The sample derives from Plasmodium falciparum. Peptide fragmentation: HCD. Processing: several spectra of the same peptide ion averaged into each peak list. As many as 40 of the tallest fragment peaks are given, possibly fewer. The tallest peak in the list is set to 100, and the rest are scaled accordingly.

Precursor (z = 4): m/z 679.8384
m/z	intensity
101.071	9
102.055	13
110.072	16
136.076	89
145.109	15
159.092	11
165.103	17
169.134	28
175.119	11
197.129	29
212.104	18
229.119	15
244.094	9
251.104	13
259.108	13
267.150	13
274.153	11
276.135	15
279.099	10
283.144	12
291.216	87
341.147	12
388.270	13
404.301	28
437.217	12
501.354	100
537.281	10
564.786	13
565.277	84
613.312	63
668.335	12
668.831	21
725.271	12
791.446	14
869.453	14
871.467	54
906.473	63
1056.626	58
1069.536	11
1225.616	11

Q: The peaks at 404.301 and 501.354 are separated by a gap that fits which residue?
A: The distance between the peaks is 97.053, which fits the residue mass of proline (P), 97.053.

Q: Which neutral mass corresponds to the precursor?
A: The neutral mass is 2715.324 Da, from (m/z − 1.00728) × 4.

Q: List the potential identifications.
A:
- [iTRAQ4plex]-EYQIIDYFFQPNEC[Carbamidomethyl]SHPLK[iTRAQ4plex], 0.99

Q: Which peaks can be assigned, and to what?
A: 101.071 (Imm-Q), 102.055 (Imm-E), 110.072 (Imm-H), 136.076 (Imm-Y), 145.109 (intact tag), 212.104 (PN internal), 229.119 (ID internal), 244.094 (NE internal), 251.104 (DY-CO internal), 274.153 (b1), 276.135 (FQ internal), 279.099 (DY internal), 291.216 (y1), 341.147 (PNE internal), 404.301 (y2), 437.217 (b2), 501.354 (y3), 537.281 (a3), 564.786 (y8²⁺), 565.277 (b3), 613.312 (y9²⁺), 668.335 (y10-H2O²⁺), 668.831 (y10-NH3²⁺), 725.271 (PNEC[Carbamidomethyl]SH internal), 791.446 (b5), 906.473 (b6), 1069.536 (b7), 1225.616 (y9)

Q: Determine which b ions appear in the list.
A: b1, b2, b3, b5, b6 and b7.

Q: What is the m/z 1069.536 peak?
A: The ion b7 accounts for m/z 1069.536: the first 7 residues (EYQIIDY), charge 1+.

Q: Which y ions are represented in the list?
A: y1, y2, y3, y8 and y9.